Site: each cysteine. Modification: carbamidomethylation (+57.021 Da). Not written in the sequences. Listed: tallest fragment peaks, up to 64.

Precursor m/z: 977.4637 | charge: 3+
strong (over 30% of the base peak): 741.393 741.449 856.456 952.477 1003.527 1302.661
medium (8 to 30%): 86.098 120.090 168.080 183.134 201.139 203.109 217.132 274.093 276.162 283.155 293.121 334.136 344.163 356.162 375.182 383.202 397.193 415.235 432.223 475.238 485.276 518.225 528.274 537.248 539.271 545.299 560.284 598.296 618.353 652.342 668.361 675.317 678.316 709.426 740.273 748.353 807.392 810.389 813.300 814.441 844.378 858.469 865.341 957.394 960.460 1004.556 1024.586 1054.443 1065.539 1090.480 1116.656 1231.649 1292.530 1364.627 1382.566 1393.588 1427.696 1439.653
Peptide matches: {"TVGMVAGDEETYEVFADLFDPVIQER": "90%"}
PTMs: none | Monoisotopic mass: 2929.3692 Da | Matched intensity: 21% | Bond coverage: 8 of 25 | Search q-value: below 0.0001 | Protein match: Creatine kinase U-type, mitochondrial (CKMT1A, P12532) | Position in protein: 104-129 | Protein's organism: Homo sapiens | Observed mass: 2929.369 Da | Residues whose order the peaks leave open: T1-T11, Y12-E13, V14-F15, D17-L18, D20-V22, Q24-R26
Assignments: 86.098 (immonium L/I), 432.223 (y3), 528.274 (y4-17), 545.299 (y4), 598.296 (b7-18), 856.456 (y7), 1003.527 (y8), 1090.480 (b11), 1231.649 (y10), 1302.661 (y11), 1382.566 (b13)

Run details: This sample is of Homo sapiens origin. The sample: material: induced pluripotent stem cells; strain: 32R1-P32. Digestion enzyme: trypsin. Instrument | TripleTOF 5600.